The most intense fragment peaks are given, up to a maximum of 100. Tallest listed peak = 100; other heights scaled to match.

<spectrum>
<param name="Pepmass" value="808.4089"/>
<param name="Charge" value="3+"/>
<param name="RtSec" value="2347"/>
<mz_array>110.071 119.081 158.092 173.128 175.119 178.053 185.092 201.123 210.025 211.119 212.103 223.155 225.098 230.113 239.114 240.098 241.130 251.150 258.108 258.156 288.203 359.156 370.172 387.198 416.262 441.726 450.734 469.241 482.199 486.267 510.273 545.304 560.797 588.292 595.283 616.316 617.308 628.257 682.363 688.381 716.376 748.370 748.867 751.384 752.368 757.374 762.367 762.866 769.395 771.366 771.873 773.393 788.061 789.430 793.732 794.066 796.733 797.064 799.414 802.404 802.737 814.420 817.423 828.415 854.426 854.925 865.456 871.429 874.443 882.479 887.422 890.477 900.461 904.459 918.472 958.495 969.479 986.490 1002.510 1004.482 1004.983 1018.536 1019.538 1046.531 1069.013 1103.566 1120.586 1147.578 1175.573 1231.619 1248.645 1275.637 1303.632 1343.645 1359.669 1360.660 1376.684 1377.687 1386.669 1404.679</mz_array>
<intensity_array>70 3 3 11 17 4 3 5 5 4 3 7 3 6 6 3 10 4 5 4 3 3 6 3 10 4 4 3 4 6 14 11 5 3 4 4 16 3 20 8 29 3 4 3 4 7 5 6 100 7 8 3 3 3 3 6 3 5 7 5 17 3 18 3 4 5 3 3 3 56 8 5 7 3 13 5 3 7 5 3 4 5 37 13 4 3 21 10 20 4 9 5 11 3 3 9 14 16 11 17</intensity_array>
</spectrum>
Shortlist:
  TREVMVTTQEQTHISHEQIR (confidence 0.99)
Molecular formula: C100H167N33O35S | Error: +1.1 ppm | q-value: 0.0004 | From protein: Titin (Ttn, A2ASS6) | Measured neutral mass: 2422.205 Da | Order taken from the database: T1-R2
Annotated peaks: immonium H = 110.071 | y1-NH3 = 158.092 | internal VT-CO = 173.128 | y1 = 175.119 | internal VT = 201.123 | internal TH-CO = 211.119 | internal TQ-H2O = 212.103 | internal HI-CO = 223.155 | internal SH = 225.098 | internal TQ = 230.113 | internal TH = 239.114 | internal QE-H2O = 240.098 | b2-NH3 = 241.130 | internal HI = 251.150 | internal QE = 258.108 | b2 = 258.156 | y2 = 288.203 | internal TQE = 359.156 | b3-NH3 = 370.172 | b3 = 387.198 | y3 = 416.262 | b8-H2O²⁺ = 450.734 | b4-NH3 = 469.241 | internal SHEQ = 482.199 | b4 = 486.267 | y8²⁺ = 510.273 | y4 = 545.304 | y9²⁺ = 560.797 | b10²⁺ = 588.292 | y10-NH3²⁺ = 616.316 | b5 = 617.308 | y5 = 682.363 | a6 = 688.381 | b6 = 716.376 | y6-H2O = 751.384 | y6-NH3 = 752.368 | b13-H2O²⁺ = 762.367 | b13-NH3²⁺ = 762.866 | y6 = 769.395 | b13²⁺ = 771.366 | b13²⁺ 13C = 771.873 | a7 = 789.430 | b7-H2O = 799.414 | parent-H2O³⁺ = 802.404 | parent-NH3³⁺ = 802.737 | b7 = 817.423 | y14²⁺ = 854.426 | y14²⁺ 13C = 854.925 | y7-NH3 = 865.456 | b15²⁺ = 871.429 | y7 = 882.479 | a8 = 890.477 | b8-H2O = 900.461 | b8 = 918.472 | y16²⁺ = 969.479 | y8-NH3 = 1002.510 | b17²⁺ = 1004.482 | b17²⁺ 13C = 1004.983 | a9 = 1018.536 | y8 = 1019.538 | b9 = 1046.531 | y9-NH3 = 1103.566 | y9 = 1120.586 | a10 = 1147.578 | b10 = 1175.573 | y10-NH3 = 1231.619 | y10 = 1248.645 | a11 = 1275.637 | b11 = 1303.632 | y11-H2O = 1359.669 | y11-NH3 = 1360.660 | a12 = 1376.684 | y11 = 1377.687 | b12-H2O = 1386.669 | b12 = 1404.679

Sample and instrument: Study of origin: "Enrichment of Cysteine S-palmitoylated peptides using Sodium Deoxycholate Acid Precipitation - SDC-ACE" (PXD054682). Organisms in this study: Acyrthosiphon pisum and Mus musculus. Cleavage enzyme: trypsin. Method used for fragmentation: HCD.